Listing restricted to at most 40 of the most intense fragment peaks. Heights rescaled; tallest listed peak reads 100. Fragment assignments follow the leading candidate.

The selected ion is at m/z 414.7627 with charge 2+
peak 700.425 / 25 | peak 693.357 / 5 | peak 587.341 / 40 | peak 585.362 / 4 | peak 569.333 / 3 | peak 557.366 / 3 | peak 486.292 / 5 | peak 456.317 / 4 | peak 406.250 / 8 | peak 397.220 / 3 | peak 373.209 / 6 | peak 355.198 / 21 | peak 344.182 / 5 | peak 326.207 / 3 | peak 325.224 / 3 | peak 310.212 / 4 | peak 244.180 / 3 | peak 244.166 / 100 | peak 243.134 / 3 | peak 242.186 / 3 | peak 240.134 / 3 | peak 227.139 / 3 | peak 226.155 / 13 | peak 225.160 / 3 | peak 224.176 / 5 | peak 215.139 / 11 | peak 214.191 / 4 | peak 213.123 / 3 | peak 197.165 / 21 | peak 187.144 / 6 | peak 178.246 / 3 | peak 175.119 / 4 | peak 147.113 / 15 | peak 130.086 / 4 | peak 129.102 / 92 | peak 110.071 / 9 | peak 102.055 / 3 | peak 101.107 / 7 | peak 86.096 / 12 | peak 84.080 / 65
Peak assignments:
  147.113 y_1
  244.166 y_2
  373.209 y_3
  486.292 y_4
  587.341 y_5
  700.425 y_6
  242.186 b_2
  456.317 b_4
  585.362 b_5
  129.102 y_1-H2O
  130.086 y_1-NH3
  226.155 y_2-H2O
  227.139 y_2-NH3
  355.198 y_3-H2O
  569.333 y_5-H2O
  224.176 b_2-H2O
  225.160 b_2-NH3
  325.224 b_3-H2O
  326.207 b_3-NH3
  101.107 a_1
  214.191 a_2
  557.366 a_5
  406.250 p-NH3 2+
  187.144 int IT-CO
  215.139 int IT
  243.134 int IE
  344.182 int TIE
  84.080 imm(K-NH3)
  86.096 imm(L/I)
  102.055 imm(E)
Proposed sequence: KITIEPK, 99%
Chemical formula: C38H69N9O11; Intensity explained: 89%; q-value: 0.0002; Neutral mass: 827.511 Da; Residues whose order the peaks leave open: none

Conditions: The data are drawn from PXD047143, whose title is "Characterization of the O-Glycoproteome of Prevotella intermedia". Organism of origin: Prevotella intermedia ATCC 25611 = DSM 20706. Experimental condition: strain: ATCC 25611. Digestion was done with trypsin. Spectra from Orbitrap Fusion Lumos, fragmentation method HCD.